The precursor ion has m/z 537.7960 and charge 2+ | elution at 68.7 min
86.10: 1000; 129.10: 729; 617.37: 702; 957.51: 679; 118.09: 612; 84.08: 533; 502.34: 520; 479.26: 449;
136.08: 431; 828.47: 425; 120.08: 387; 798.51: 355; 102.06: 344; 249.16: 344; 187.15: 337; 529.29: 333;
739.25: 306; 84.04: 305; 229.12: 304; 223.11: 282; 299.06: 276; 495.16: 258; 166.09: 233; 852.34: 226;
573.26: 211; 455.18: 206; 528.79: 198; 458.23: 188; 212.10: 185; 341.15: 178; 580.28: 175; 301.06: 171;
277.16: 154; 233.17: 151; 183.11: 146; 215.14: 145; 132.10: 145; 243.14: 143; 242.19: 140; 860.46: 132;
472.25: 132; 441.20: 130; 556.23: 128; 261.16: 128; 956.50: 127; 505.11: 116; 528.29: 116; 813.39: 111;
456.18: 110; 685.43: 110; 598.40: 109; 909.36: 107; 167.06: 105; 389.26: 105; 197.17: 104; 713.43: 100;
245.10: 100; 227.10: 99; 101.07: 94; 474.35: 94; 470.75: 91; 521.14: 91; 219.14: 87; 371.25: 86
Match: KLFIDPNEV, probability 99%
Monoisotopic mass: 1073.5757 Da | Matched intensity: 56% | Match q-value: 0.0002 | Protein: Cyclic AMP-responsive element-binding protein 3-like protein 4 (CREB3L4, Q8TEY5) | Residues: 70-78 | Organism: Homo sapiens | Neutral mass: 1073.577 Da
Peak labels: Imm-E-H2O (84.04); Imm-K-NH3 (84.08); Imm-L/I (86.10); Imm-E (102.06); y1 (118.09); Imm-F (120.08); int PN (212.10); y2-H2O (229.12); int LF-CO (233.17); b2 (242.19); int LF (261.16); int PNE (341.15); b3-H2O (371.25); b3 (389.26); y4-NH3 (441.20); int DPNE (456.18); y4 (458.23); b8-NH3++ (470.75); a4 (474.35); b8++ (479.26); b4 (502.34); precursor-H2O++ (528.79); precursor-NH3++ (529.29); y5-NH3 (556.23); y5 (573.26); b5 (617.37); b7 (828.47); b8 (957.51)

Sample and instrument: Species of origin: Homo sapiens. Experimental condition: run type: fraction series; strain: SK-N-MC expressing HLA-A*02:01; material: cells; health: Ewing sarcoma; treatment: interferon gamma; dose: 100 IU/mL; time: 24 h; extract: HLA class I peptides (bb7.2 immunoprecipitation); fraction: 2. The spectra come from peptides that were not subjected to protease digestion. Tandem mass spectra were obtained on Orbitrap Fusion by means of HCD fragmentation.